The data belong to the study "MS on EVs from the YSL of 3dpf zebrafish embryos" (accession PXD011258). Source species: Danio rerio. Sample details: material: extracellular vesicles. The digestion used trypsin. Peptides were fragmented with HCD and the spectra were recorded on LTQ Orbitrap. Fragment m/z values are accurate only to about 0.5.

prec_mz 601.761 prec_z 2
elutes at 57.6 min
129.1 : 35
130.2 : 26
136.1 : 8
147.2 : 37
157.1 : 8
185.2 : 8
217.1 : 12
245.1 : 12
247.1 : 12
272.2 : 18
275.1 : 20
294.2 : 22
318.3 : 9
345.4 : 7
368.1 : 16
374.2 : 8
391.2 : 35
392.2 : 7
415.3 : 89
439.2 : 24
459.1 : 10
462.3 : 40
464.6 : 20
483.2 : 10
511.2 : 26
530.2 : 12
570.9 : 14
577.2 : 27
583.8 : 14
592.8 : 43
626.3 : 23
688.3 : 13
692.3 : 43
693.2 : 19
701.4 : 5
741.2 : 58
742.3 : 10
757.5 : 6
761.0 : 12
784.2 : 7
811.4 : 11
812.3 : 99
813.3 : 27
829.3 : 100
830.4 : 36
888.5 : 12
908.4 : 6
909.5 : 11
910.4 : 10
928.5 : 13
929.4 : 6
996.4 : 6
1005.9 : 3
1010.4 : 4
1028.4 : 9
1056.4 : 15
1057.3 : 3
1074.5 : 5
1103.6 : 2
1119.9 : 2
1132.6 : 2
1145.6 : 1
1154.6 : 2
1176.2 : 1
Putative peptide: (fo)-DMVHDDAPFK
How sure: 80%
Close rivals: n/a
Measured neutral mass: 1201.507 Da
Peak labels: 129.1 [y1-H2O], 147.2 [y1], 247.1 [a2], 275.1 [b2], 294.2 [y2], 391.2 [y3], 392.2 [y3 13C], 415.3 [y7(2+)], 462.3 [y4], 464.6 [y8(2+)], 483.2 [a4], 511.2 [b4], 530.2 [y9(2+)], 577.2 [y5], 592.8 [parent-H2O(2+)], 626.3 [b5], 692.3 [y6], 693.2 [y6 13C], 741.2 [b6], 742.3 [b6 13C], 784.2 [a7], 811.4 [y7-H2O], 812.3 [b7], 813.3 [b7 13C], 829.3 [y7], 830.4 [y7 13C], 909.5 [b8], 928.5 [y8], 929.4 [y8 13C], 1028.4 [a9], 1056.4 [b9], 1057.3 [b9 13C]